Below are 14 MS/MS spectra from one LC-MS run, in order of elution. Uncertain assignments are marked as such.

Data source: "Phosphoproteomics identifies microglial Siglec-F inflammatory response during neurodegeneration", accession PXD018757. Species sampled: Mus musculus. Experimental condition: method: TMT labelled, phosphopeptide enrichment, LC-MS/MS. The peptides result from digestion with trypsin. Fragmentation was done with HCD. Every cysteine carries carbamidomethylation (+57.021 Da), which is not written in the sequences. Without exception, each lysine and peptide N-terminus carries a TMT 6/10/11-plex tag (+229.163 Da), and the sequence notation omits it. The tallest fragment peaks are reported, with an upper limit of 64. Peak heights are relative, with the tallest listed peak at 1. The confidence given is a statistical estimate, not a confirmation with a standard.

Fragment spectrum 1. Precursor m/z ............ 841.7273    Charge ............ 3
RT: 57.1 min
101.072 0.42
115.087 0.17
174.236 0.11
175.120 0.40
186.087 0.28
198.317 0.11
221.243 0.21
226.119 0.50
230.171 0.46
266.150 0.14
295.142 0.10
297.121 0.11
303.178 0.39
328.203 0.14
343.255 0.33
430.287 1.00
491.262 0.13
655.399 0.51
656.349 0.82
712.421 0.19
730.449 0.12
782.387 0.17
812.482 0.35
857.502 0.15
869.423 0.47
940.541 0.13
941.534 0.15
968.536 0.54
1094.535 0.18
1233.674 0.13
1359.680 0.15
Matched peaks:
y1 +R	175.120
y2 +Q	303.178
y5 +PQQ	656.349
b1 +L	343.255
b2 +S	430.287
b4 +PQ	655.399
b5 +G	712.421
b7 +QQ	968.536
y7-H3PO4	782.387
y8-H3PO4	869.423
y10-H3PO4	1094.535
b10-H3PO4	1233.674
a7	940.541
int. QG	186.087
int. PQ	226.119
imm Q	101.072
whole tag	230.171
Sequences that fit: {"LSPQGQQPVS[Phospho]PQSGS[Phospho]PQQQR": "almost certain"}
Chemical formula: C96[13C]4H166N31[15N]O40P2
Intensity explained: 76%
Protein: Synapsin-3 (Syn3, Q8JZP2)
Residues: 460-479
Species: Mus musculus
Measured neutral mass: 2522.160 Da

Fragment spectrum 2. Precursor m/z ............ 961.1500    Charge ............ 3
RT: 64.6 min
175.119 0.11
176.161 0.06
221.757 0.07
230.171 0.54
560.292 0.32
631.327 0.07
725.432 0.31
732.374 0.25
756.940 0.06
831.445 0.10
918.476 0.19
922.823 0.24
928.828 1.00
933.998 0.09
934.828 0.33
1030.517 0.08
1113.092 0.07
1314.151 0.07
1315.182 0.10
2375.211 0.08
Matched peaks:
y1 +R	175.119
y7	725.432
b3 +SQD	560.292
b4 +A	631.327
b5 +T	732.374
b6 +V	831.445
b7 +S	918.476
whole tag	230.171
Sequences that fit: {"SQDATVSPGSEQSEKS[Phospho]PGPIVSR": "more likely than not", "SQDATVSPGSEQS[Phospho]EKSPGPIVSR": "less likely", "SQDATVSPGS[Phospho]EQSEKSPGPIVSR": "less likely"}
These differ only in where the modification sits.
Protein: Zinc finger C3HC-type protein 1 (Zc3hc1, Q80YV2)
Residues: 328-350
Species: Mus musculus
Measured neutral mass: 2880.428 Da

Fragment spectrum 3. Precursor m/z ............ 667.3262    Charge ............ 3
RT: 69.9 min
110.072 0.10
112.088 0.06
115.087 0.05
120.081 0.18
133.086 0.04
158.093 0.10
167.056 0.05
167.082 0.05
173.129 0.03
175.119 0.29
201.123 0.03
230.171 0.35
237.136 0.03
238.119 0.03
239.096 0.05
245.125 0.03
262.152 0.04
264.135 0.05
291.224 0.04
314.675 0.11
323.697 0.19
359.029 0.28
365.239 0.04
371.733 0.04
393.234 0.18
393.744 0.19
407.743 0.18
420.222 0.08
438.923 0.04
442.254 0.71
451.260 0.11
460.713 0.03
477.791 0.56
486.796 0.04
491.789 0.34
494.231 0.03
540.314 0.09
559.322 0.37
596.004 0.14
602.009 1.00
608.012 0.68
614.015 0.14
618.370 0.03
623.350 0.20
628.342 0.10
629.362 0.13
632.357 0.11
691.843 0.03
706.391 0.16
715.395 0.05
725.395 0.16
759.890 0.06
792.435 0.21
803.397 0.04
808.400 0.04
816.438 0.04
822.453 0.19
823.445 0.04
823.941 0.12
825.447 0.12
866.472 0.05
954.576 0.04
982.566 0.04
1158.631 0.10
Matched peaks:
y1 +R	175.119
y2 +S	262.152
y5 +PSL	559.322
y8^2 +PPS[Phospho]	460.713
b1 +Y	393.234
b3^2 +PR	323.697
b5^2 +PA	407.743
y1-NH3	158.093
y2-NH3	245.125
y6-H3PO4	628.342
y6-H3PO4^2	314.675
y7-H3PO4	725.395
y8-H3PO4	822.453
b3-NH3	629.362
b6-H3PO4^2	442.254
b7-H3PO4	982.566
b7-H3PO4^2	491.789
b8-H3PO4^2	540.314
a1	365.239
imm R-NH3	112.088
whole tag	230.171
Sequences that fit: {"YPRPAS[Phospho]VPPS[Phospho]PSLSR": "almost certain"}
Chemical formula: C80[13C]4H137N22[15N]O29P2
Intensity explained: 40%
Protein: Glycogen [starch] synthase, muscle (Gys1, Q9Z1E4)
Residues: 636-650
Species: Mus musculus
Measured neutral mass: 1998.957 Da

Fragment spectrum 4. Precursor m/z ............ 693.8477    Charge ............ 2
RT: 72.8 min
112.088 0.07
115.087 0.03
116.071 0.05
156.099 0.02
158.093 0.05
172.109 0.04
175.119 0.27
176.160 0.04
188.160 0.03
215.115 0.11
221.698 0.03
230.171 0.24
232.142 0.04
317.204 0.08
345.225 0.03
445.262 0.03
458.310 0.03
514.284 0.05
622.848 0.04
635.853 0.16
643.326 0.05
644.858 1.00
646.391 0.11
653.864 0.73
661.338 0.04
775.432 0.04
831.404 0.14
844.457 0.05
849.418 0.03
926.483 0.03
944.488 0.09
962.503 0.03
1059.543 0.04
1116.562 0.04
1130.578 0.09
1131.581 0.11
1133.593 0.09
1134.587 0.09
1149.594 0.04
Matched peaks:
y1 +R	175.119
y2 +G	232.142
y3 +L	345.225
y4 +L	458.310
y6 +TS	646.391
y7 +E	775.432
b1 +S	317.204
b2 +Q	445.262
y1-NH3	158.093
y2-NH3	215.115
y8-H3PO4	844.457
b3-H3PO4	514.284
b4-H3PO4	643.326
b6-H3PO4	831.404
b7-H3PO4	944.488
parent-H3PO4^2	644.858
imm R-NH3	112.088
whole tag	230.171
Sequences that fit: {"SQS[Phospho]ETSLLGR": "almost certain"}
Chemical formula: C51[13C]4H97N15[15N]O23P
Intensity explained: 58%
Protein: Dapper homolog 3 (Dact3, Q0PHV7)
Residues: 407-416
Species: Mus musculus
Measured neutral mass: 1385.681 Da

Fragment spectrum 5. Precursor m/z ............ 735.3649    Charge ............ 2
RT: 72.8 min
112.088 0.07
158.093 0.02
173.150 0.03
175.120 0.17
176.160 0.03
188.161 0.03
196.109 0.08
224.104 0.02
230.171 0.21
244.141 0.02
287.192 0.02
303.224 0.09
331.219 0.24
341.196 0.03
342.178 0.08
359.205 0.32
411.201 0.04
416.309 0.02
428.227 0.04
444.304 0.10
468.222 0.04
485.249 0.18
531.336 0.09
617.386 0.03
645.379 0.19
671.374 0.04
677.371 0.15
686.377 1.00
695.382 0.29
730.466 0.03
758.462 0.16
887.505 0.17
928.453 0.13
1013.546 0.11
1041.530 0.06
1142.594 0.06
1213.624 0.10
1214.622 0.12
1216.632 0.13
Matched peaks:
y1 +R	175.120
y3 +PS	359.205
b1 +T	331.219
b2 +I	444.304
b3 +S	531.336
b4 +N	645.379
b5 +L	758.462
b6 +E	887.505
y1-NH3	158.093
y2-H2O	244.141
y3-H2O	341.196
y3-NH3	342.178
y4-H3PO4	428.227
y5-H3PO4	485.249
y9-H3PO4	928.453
y10-H3PO4	1041.530
b8-H3PO4	1013.546
a1	303.224
a2	416.309
a4	617.386
a5	730.466
parent-H3PO4^2	686.377
imm R-NH3	112.088
whole tag	230.171
Sequences that fit: {"TISNLEGS[Phospho]PSR": "almost certain"}
Chemical formula: C55[13C]4H102N16[15N]O24P
Intensity explained: 75%
Protein: ERC protein 2 (Erc2, Q6PH08)
Residues: 7-17
Species: Mus musculus
Measured neutral mass: 1468.715 Da

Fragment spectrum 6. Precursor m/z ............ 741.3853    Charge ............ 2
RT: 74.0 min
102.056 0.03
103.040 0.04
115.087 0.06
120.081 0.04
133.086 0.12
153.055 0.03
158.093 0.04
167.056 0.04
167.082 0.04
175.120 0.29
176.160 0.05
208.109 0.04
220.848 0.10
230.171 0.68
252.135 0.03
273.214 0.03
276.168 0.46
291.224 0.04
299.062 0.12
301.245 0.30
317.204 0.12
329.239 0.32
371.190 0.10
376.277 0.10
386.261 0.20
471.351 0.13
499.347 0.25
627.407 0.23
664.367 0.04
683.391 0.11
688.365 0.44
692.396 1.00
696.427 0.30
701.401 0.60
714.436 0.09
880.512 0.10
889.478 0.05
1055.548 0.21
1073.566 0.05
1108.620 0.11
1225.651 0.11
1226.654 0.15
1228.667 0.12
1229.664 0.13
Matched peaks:
y1 +R	175.120
y2 +T	276.168
y6	688.365
b1 +V	329.239
b2 +G	386.261
b3 +L	499.347
b4 +Q	627.407
y1-NH3	158.093
y10-H3PO4	1055.548
b5-H3PO4	696.427
b7-H3PO4	880.512
b9-H3PO4	1108.620
a1	301.245
a3	471.351
parent-H3PO4^2	692.396
imm E	102.056
whole tag	230.171
Sequences that fit: {"VGLQS[Phospho]PSVETR": "highly likely"}
Chemical formula: C57[13C]4H106N16[15N]O23P
Intensity explained: 67%
Protein: Cullin-9 (Cul9, Q80TT8)
Residues: 2436-2446
Species: Mus musculus
Measured neutral mass: 1480.756 Da

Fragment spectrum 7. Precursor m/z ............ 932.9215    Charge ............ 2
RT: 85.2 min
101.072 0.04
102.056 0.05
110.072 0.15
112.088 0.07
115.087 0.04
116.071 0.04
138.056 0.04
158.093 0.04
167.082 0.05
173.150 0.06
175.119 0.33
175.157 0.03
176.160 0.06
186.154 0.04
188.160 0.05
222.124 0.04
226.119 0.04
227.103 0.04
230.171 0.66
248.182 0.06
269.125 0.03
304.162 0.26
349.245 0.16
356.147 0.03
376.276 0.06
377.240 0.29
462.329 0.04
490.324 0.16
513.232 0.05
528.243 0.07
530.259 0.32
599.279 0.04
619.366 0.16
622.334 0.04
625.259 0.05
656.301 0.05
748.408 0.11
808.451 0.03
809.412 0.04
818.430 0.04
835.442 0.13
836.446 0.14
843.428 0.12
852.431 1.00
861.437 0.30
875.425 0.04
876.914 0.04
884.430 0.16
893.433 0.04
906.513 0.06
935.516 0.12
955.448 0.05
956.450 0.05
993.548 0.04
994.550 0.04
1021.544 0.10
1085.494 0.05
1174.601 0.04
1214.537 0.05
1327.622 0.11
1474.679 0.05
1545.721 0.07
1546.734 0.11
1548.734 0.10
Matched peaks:
y1 +R	175.119
y2 +E	304.162
y4 +PE	530.259
b1 +F	377.240
b2 +L	490.324
b3 +E	619.366
b4 +E	748.408
b5 +S	835.442
b7 +VS	1021.544
y1-NH3	158.093
y4-NH3	513.232
y5-H3PO4	599.279
a1	349.245
a2	462.329
a7	993.548
int. PEE	356.147
imm E	102.056
imm R-NH3	112.088
whole tag	230.171
b5 13C	836.446
a7 13C	994.550
Sequences that fit: {"FLEESVSM[Oxidation]S[Phospho]PEER": "almost certain"}
Chemical formula: C73[13C]4H123N17[15N]O31PS
Intensity explained: 46%
Measured neutral mass: 1863.828 Da

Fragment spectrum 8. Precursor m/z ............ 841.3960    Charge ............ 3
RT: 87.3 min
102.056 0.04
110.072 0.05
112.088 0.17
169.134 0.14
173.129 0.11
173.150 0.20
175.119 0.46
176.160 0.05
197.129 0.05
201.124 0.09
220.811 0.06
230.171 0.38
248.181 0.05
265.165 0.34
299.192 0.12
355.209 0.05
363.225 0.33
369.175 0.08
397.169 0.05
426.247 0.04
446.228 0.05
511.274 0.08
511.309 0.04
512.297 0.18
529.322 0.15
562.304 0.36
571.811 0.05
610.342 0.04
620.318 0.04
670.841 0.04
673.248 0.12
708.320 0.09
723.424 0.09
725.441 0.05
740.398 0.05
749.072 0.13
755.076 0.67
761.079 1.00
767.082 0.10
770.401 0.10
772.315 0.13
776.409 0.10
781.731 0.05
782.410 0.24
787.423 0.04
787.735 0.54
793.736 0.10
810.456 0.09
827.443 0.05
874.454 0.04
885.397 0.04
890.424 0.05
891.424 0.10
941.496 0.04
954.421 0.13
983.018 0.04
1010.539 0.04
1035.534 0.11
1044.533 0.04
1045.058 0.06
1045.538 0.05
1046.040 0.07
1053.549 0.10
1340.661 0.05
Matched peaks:
y1 +R	175.119
y4 +PTR	529.322
y4^2	265.165
y6 +PV	725.441
y6^2	363.225
b1 +S[Phospho]	397.169
b3 +M[Oxidation]E	673.248
b4 +V	772.315
b5 +L	885.397
y4-H2O	511.309
y4-NH3	512.297
y8-H3PO4^2	426.247
y12-H3PO4^2	562.304
y16-H3PO4^2	770.401
b2-H3PO4	446.228
b4-CH4SO	708.320
b5-H3PO4	787.423
b6-H3PO4	874.454
b6-H2O	954.421
a1	369.175
int. PTR	355.209
imm E	102.056
imm R-NH3	112.088
whole tag	230.171
Sequences that fit: {"S[Phospho]M[Oxidation]EVLSITDAGSGGS[Phospho]PVPTRR": "more likely than not", "S[Phospho]M[Oxidation]EVLSITDAGS[Phospho]GGSPVPTRR": "less likely"}
These differ only in where the modification sits.
Protein: Serine/threonine-protein kinase BRSK1 (Brsk1, Q5RJI5)
Residues: 399-419
Species: Mus musculus
Measured neutral mass: 2521.166 Da

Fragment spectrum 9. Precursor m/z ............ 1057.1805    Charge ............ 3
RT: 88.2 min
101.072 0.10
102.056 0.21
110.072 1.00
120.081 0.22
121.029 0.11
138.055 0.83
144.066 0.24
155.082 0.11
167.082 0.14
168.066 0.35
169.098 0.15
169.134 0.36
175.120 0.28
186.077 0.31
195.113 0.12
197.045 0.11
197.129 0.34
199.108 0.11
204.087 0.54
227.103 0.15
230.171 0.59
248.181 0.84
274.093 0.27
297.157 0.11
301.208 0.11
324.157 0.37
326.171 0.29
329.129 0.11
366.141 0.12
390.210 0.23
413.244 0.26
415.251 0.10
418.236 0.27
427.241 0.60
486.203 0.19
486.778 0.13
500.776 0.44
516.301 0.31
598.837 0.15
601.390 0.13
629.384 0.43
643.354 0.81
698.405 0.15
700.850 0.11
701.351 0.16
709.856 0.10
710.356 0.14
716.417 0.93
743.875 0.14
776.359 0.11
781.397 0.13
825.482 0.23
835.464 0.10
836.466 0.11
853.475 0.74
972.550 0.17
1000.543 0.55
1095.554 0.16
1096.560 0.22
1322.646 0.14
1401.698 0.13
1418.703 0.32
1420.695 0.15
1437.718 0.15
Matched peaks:
y1 +R	175.120
y3 +SQ	390.210
y6 +PGV	643.354
b1 +A	301.208
b2 +N	415.251
b3 +T	516.301
b4 +L	629.384
b5 +S	716.417
b6 +H	853.475
b6^2	427.241
b7 +F	1000.543
b7^2	500.776
b9^2 +PV	598.837
y11-H3PO4	1095.554
y14-H3PO4	1418.703
y14-H3PO4^2	709.856
b5-H2O	698.405
b6-H2O	835.464
b6-H2O^2	418.236
a4	601.390
a6	825.482
a7	972.550
int. PG	155.082
int. PA	169.098
int. PV-CO	169.134
int. PP	195.113
int. PV	197.129
int. PE-CO	199.108
int. PE	227.103
int. PAQ	297.157
int. PPE	324.157
int. PVE	326.171
int. CPA	329.129
int. PVEC	486.203
imm Q	101.072
imm E	102.056
imm H	110.072
imm F	120.081
whole tag	230.171
y14-H3PO4^2 13C	710.356
Sequences that fit: {"ANTLSHFPVECPAPPEPAQSS[Phospho]PGVSQR": "more likely than not", "ANTLSHFPVECPAPPEPAQS[Phospho]SPGVSQR": "less likely"}
These differ only in where the modification sits.
Protein: TBC1 domain family member 1 (Tbc1d1, Q60949)
Residues: 588-614
Species: Mus musculus
Measured neutral mass: 3168.520 Da

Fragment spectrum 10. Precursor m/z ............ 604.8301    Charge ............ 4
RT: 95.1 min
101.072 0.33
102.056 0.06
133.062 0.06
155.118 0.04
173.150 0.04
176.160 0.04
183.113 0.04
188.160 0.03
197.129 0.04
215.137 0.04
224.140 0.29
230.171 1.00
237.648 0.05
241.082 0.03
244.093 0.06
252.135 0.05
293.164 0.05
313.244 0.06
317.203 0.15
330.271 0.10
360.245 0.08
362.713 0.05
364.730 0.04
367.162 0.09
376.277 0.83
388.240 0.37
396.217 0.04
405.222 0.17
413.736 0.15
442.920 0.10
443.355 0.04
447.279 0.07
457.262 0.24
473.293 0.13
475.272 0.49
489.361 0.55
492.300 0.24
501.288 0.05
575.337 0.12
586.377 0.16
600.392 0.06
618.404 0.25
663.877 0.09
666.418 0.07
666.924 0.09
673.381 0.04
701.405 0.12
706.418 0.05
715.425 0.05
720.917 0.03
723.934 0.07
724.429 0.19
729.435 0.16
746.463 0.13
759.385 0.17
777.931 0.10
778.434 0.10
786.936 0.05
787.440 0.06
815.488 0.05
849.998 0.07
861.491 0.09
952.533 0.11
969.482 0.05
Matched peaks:
y1 +K	376.277
y2 +L	489.361
y3 +E	618.404
y4 +Q	746.463
y5 +D	861.491
y7^2 +KL	666.418
y8^2 +D	723.934
b1 +S	317.203
b2 +A	388.240
b3 +S	475.272
y3-H2O	600.392
y4-NH3	729.435
y4-H2O^2	364.730
y8-NH3^2	715.425
b3-H2O	457.262
b6-H3PO4	759.385
b11-H3PO4^2	786.936
a2	360.245
a3	447.279
int. DQ	244.093
int. DK	473.293
int. LDK	586.377
int. DKLD	701.405
imm Q	101.072
imm E	102.056
whole tag	230.171
y7^2 13C	666.924
b11-H3PO4^2 13C	787.440
Sequences that fit: {"SASQS[Phospho]SLDKLDQELK": "more likely than not", "SASQSS[Phospho]LDKLDQELK": "less likely", "SAS[Phospho]QSSLDKLDQELK": "less likely"}
These differ only in where the modification sits.
Protein: C-Jun-amino-terminal kinase-interacting protein 4 (Spag9, Q58A65)
Residues: 728-742
Species: Mus musculus
Measured neutral mass: 2415.291 Da

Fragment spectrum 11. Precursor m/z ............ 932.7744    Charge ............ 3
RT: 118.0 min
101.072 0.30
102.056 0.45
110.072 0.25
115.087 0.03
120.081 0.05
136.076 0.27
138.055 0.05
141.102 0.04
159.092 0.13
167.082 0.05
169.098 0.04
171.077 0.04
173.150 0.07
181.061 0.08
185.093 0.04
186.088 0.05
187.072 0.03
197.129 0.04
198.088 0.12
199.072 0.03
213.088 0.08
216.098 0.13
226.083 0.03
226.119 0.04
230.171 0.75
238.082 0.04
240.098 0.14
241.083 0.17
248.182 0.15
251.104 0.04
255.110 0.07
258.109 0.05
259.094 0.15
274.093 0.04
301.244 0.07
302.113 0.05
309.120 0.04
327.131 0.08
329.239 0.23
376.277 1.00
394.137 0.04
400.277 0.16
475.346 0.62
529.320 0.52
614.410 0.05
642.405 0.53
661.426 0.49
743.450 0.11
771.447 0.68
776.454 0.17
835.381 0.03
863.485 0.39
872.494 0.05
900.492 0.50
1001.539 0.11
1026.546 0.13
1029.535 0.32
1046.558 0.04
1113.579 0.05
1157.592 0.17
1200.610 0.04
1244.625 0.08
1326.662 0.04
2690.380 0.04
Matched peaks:
y1 +K	376.277
y2 +V	475.346
y3 +W	661.426
y4 +D	776.454
y5 +S	863.485
y6 +Y	1026.546
y7 +S	1113.579
y8 +S	1200.610
b1 +V	329.239
b2 +A	400.277
b3 +E	529.320
b4 +L	642.405
b5 +E	771.447
b6 +E	900.492
b7 +E	1029.535
b8 +Q	1157.592
b9 +S	1244.625
y10-H3PO4	1326.662
a1	301.244
a4	614.410
a5	743.450
a6	872.494
a7	1001.539
int. QG	186.088
int. QS-H2O	198.088
int. QS	216.098
int. EQ-H2O	240.098
int. EE-H2O	241.083
int. SY	251.104
int. EQ	258.109
int. EE	259.094
int. DW	302.113
imm Q	101.072
imm E	102.056
imm Y	136.076
imm W	159.092
whole tag	230.171
Sequences that fit: {"VAELEEEQSQGS[Phospho]SSYSDWVK": "highly likely", "VAELEEEQSQGSS[Phospho]SYSDWVK": "less likely"}
These differ only in where the modification sits.
Chemical formula: C112[13C]8H185N26[15N]2O46P
Intensity explained: 86%
Protein: Microtubule-associated protein 1A (Map1a, Q9QYR6)
Residues: 106-125
Species: Mus musculus
Measured neutral mass: 2795.301 Da

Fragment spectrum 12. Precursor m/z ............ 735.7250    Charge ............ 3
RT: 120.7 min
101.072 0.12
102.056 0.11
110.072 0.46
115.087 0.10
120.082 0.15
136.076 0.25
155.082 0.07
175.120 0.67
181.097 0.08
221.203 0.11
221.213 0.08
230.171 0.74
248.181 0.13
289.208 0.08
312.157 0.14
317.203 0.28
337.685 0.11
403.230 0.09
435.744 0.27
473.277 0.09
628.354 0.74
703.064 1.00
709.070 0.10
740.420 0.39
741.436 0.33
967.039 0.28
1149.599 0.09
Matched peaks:
y1 +R	175.120
y3 +LD	403.230
y5^2 +RD	337.685
y7^2 +PV	435.744
b1 +S	317.203
b4 +PVD	628.354
b5 +I	741.436
y14-H3PO4^2	740.420
b17-H3PO4^2	967.039
a1	289.208
parent-H3PO4^3	703.064
int. PVD	312.157
whole tag	230.171
Sequences that fit: {"SPVDIVTGGIS[Phospho]PVRDLDR": "more likely than not", "SPVDIVT[Phospho]GGISPVRDLDR": "less likely"}
These differ only in where the modification sits.
Protein: Lipopolysaccharide-responsive and beige-like anchor protein (Lrba, E9Q3Y4)
Residues: 1487-1504
Species: Mus musculus
Measured neutral mass: 2204.153 Da

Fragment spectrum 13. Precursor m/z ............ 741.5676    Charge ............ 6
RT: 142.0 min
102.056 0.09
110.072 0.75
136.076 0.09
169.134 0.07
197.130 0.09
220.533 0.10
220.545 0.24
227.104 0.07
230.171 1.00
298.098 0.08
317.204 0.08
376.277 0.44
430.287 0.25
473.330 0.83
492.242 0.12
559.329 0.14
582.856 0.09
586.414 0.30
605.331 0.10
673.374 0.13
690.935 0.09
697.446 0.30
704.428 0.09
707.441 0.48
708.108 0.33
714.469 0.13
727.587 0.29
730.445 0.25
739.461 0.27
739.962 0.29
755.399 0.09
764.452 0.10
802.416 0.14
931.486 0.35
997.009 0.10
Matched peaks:
y1 +K	376.277
y3 +PL	586.414
y4 +Q	714.469
y8^2	690.935
y9^2 +P	739.461
y13^3	707.441
b1 +S	317.204
b2 +L	430.287
b3 +E	559.329
b4 +N	673.374
b5 +E	802.416
y4-NH3	697.446
int. CH	298.098
int. PPKPD	764.452
imm E	102.056
imm H	110.072
whole tag	230.171
y9^2 13C	739.962
Sequences that fit: {"SLENETLNKEEDCHS[Phospho]PTSKPPKPDQPLK": "about even", "SLENET[Phospho]LNKEEDCHSPTSKPPKPDQPLK": "less likely", "SLENETLNKEEDCHSPTS[Phospho]KPPKPDQPLK": "less likely", "SLENETLNKEEDCHSPT[Phospho]SKPPKPDQPLK": "less likely"}
These differ only in where the modification sits.
Protein: Eukaryotic translation initiation factor 4B (Eif4b, Q8BGD9)
Residues: 445-472
Species: Mus musculus
Measured neutral mass: 4443.362 Da

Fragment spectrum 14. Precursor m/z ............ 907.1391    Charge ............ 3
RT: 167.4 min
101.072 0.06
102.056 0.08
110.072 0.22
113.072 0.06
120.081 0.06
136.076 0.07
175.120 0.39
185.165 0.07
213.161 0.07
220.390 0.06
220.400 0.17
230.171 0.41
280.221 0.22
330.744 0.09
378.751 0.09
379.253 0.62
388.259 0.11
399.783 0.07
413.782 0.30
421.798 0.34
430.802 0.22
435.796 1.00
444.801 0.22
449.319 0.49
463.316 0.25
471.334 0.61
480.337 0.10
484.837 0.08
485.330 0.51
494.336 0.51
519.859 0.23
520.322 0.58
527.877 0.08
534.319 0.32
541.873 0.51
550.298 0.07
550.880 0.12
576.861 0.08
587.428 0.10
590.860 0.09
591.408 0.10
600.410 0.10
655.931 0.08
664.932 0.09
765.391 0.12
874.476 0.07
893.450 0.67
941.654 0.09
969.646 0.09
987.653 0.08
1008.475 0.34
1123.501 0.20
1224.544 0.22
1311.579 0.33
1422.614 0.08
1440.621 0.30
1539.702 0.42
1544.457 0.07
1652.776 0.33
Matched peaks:
y1 +R	175.120
y4 +VFE	550.298
y6 +SQ	765.391
y7 +Q	893.450
y8 +D	1008.475
y9 +D	1123.501
y10 +T	1224.544
y11 +S	1311.579
y12 +E	1440.621
y13 +V	1539.702
y14 +I	1652.776
b1 +K	587.428
b5^2	534.319
b6^2 +I	590.860
y12-H2O	1422.614
b3-H3PO4^2	379.253
b4-H3PO4^2	435.796
b5-H3PO4	969.646
b5-H3PO4^2	485.330
b6-H3PO4^2	541.873
b7-H3PO4^2	591.408
b8-H3PO4^2	655.931
parent-H3PO4^3	874.476
int. LV-CO	185.165
int. LV	213.161
imm Q	101.072
imm E	102.056
imm F	120.081
whole tag	230.171
Sequences that fit: {"KTS[Phospho]LVIVESTDDQSQVFER": "highly likely", "KT[Phospho]SLVIVESTDDQSQVFER": "less likely"}
These differ only in where the modification sits.
Chemical formula: C109[13C]8H194N27[15N]2O42P
Intensity explained: 57%
Protein: Ankyrin-2 (Ank2, Q8C8R3)
Residues: 3784-3802
Species: Mus musculus
Measured neutral mass: 2718.395 Da